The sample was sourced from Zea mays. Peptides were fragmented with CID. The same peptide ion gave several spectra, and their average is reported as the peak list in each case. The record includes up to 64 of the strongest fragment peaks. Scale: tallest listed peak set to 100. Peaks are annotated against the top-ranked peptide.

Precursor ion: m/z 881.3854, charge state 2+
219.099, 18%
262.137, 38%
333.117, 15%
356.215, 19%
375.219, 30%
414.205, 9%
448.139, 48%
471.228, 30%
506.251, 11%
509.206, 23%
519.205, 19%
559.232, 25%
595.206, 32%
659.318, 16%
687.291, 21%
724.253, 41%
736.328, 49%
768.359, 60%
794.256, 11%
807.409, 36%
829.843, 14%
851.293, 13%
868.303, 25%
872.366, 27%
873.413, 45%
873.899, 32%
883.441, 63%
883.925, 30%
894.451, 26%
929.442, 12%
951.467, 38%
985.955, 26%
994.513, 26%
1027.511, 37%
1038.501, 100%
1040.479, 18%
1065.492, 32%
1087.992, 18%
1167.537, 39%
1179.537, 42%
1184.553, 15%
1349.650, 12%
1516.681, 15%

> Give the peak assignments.
262.137 y2 | 375.219 y3 | 807.409 y7 | 894.451 y8 | 951.467 y9 | 1038.501 y10 | 1167.537 y11 | 1516.681 y14 | 333.117 b3 | 448.139 b4 | 595.206 b5 | 724.253 b6 | 868.303 b8 | 794.256 b7-NH3 | 851.293 b8-NH3 | 872.366 p-H2O++

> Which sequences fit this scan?
NMSDFESGSFDAVIDK
Confidence: high, 99%